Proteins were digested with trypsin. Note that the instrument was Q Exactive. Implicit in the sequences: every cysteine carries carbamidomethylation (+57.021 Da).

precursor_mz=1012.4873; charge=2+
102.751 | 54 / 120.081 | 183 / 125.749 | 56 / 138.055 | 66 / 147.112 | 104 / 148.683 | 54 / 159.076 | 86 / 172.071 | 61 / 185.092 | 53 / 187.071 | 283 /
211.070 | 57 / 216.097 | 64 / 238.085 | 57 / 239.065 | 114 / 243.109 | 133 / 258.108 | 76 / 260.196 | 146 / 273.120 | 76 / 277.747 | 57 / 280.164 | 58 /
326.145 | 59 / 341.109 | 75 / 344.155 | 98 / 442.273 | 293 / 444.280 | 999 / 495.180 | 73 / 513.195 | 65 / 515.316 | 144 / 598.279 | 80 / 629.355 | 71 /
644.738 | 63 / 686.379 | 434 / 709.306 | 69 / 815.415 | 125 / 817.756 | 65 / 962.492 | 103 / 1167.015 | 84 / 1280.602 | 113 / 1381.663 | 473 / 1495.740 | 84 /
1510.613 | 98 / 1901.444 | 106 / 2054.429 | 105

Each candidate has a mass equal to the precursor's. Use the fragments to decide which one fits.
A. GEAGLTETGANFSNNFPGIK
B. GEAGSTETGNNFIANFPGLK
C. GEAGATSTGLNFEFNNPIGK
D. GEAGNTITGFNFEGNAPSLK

Pick D, GEAGNTITGFNFEGNAPSLK. Counting the matched b and y ions gives 5 for A, 4 for B, 3 for C and 12 for D.

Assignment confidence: very strong, 99%
Interpreted peaks:
147.11,y1
260.20,y2
444.28,y4
515.32,y5
629.36,y6
686.38,y7
815.42,y8
962.49,y9
1280.60,y12
1381.66,y13
187.07,b2
258.11,b3
513.20,b6-NH3
159.08,a2
172.07,GN internal
185.09,PS internal
216.10,NT internal
243.11,AGN internal
273.12,GNT internal
344.16,AGNT internal
120.08,Imm-F